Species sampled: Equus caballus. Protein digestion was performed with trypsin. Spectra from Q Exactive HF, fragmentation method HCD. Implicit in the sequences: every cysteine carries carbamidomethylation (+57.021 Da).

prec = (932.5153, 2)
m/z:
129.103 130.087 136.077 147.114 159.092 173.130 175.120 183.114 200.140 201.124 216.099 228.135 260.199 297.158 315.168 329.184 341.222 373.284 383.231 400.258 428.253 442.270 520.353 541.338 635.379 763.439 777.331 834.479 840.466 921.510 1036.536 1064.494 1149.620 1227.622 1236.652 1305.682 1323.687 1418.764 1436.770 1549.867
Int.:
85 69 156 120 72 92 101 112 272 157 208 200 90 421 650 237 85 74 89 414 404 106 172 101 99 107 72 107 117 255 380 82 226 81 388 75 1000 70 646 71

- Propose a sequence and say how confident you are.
  1. VTNILSSLDSAQDFLIK: 0.99

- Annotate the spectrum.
  147.114 -> y1 +K, 260.199 -> y2 +I, 373.284 -> y3 +L, 520.353 -> y4 +F, 635.379 -> y5 +D, 763.439 -> y6 +Q, 834.479 -> y7 +A, 921.510 -> y8 +S, 1036.536 -> y9 +D, 1149.620 -> y10 +L, 1236.652 -> y11 +S, 1323.687 -> y12 +S, 1436.770 -> y13 +L, 1549.867 -> y14 +I, 201.124 -> b2 +VT, 315.168 -> b3 +N, 428.253 -> b4 +I, 541.338 -> b5 +L, 129.103 -> y1-H2O, 130.087 -> y1-NH3, 1305.682 -> y12-H2O, 1418.764 -> y13-H2O, 183.114 -> b2-H2O, 297.158 -> b3-H2O, 173.130 -> a2, 400.258 -> a4, 200.140 -> int. NI-CO, 216.099 -> int. TN, 228.135 -> int. NI, 329.184 -> int. TNI, 341.222 -> int. NIL, 442.270 -> int. TNIL

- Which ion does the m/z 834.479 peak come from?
  The peak at m/z 834.479 is y7: the last 7 residues (AQDFLIK), charge 1+.

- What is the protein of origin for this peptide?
  Prominin 1 (PROM1, A0A9L0TQC0), residues 711 to 727.

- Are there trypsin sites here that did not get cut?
  It has none.